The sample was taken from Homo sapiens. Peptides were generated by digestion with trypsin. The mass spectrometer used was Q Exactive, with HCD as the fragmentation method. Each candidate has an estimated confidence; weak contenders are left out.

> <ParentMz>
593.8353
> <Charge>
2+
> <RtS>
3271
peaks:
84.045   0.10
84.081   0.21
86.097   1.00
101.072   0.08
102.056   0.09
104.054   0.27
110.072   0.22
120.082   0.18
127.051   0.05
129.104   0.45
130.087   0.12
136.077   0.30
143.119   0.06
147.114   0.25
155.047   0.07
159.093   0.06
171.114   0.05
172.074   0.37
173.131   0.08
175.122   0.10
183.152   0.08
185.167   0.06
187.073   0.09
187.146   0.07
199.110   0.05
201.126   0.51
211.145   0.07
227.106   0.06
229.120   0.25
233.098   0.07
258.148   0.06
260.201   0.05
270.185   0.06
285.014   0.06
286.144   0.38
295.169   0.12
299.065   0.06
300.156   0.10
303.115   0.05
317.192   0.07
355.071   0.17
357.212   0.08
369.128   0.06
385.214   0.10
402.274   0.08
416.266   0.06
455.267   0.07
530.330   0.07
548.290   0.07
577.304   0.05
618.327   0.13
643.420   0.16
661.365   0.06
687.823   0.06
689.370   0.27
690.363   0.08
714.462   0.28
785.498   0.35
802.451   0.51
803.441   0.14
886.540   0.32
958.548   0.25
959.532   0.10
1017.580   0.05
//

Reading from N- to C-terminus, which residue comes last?
Arginine, i.e. R.

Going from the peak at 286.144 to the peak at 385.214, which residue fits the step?
The gap amounts to 99.070; the matching residue is valine (V) at residue mass 99.068.

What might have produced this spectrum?
- DIGVLASDLQR (secure, 99%)

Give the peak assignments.
84.045: immonium Q-NH3
86.097: immonium L/I
101.072: immonium Q
175.122: y1
201.126: a2
229.120: b2
258.148: a3
270.185: int(IGV)
286.144: b3
385.214: b4
416.266: y3
618.327: y5
689.370: y6
802.451: y7
958.548: y9

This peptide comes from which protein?
Nuclear valosin-containing protein-like (NVL, O15381), residues 31 to 41.